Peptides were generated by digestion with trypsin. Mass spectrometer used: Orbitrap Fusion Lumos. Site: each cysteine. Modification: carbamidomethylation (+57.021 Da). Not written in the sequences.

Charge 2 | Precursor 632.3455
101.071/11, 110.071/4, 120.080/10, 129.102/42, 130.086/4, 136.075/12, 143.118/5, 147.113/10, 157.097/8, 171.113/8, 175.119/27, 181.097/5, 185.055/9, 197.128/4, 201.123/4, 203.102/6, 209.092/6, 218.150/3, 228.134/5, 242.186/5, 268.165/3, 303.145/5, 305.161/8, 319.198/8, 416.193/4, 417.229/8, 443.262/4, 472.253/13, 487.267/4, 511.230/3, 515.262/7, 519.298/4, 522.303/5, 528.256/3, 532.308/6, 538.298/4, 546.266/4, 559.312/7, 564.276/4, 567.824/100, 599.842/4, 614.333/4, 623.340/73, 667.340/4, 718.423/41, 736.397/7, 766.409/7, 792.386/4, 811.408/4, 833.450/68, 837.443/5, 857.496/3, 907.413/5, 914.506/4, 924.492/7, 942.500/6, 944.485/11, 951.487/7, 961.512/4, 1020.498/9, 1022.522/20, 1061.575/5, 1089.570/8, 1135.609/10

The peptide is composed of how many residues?
Residues: 10.

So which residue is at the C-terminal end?
R, arginine.

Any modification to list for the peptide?
No reportable modification.

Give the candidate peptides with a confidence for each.
EPYRPVSIFR - 99%

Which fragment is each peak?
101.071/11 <?>, 110.071/4 <?>, 120.080/10 <Imm-F>, 129.102/42 <?>, 130.086/4 <?>, 136.075/12 <Imm-Y>, 143.118/5 <?>, 147.113/10 <?>, 157.097/8 <?>, 171.113/8 <?>, 175.119/27 <y1>, 181.097/5 <?>, 185.055/9 <?>, 197.128/4 <internal-PV>, 201.123/4 <internal-SI>, 203.102/6 <?>, 209.092/6 <b2-18>, 218.150/3 <?>, 228.134/5 <?>, 242.186/5 <?>, 268.165/3 <?>, 303.145/5 <?>, 305.161/8 <y2-17>, 319.198/8 <?>, 416.193/4 <?>, 417.229/8 <?>, 443.262/4 <?>, 472.253/13 <?>, 487.267/4 <?>, 511.230/3 <?>, 515.262/7 <?>, 519.298/4 <y8^2>, 522.303/5 <y4>, 528.256/3 <b4-18>, 532.308/6 <?>, 538.298/4 <?>, 546.266/4 <b4>, 559.312/7 <y9-17^2>, 564.276/4 <?>, 567.824/100 <y9^2>, 599.842/4 <?>, 614.333/4 <?>, 623.340/73 <precursor-18^2>, 667.340/4 <?>, 718.423/41 <y6>, 736.397/7 <?>, 766.409/7 <?>, 792.386/4 <?>, 811.408/4 <b7-18>, 833.450/68 <?>, 837.443/5 <?>, 857.496/3 <y7-17>, 907.413/5 <?>, 914.506/4 <a8>, 924.492/7 <b8-18>, 942.500/6 <b8>, 944.485/11 <?>, 951.487/7 <?>, 961.512/4 <?>, 1020.498/9 <?>, 1022.522/20 <?>, 1061.575/5 <a9>, 1089.570/8 <b9>, 1135.609/10 <?>
Likely interfering peptide: KLANAVESYLR (2+), giving 242.186 b2, 538.298 y4, 667.340 y5, 766.409 y6, 837.443 y7, 951.487 y8, 1022.522 y9, 1135.609 y10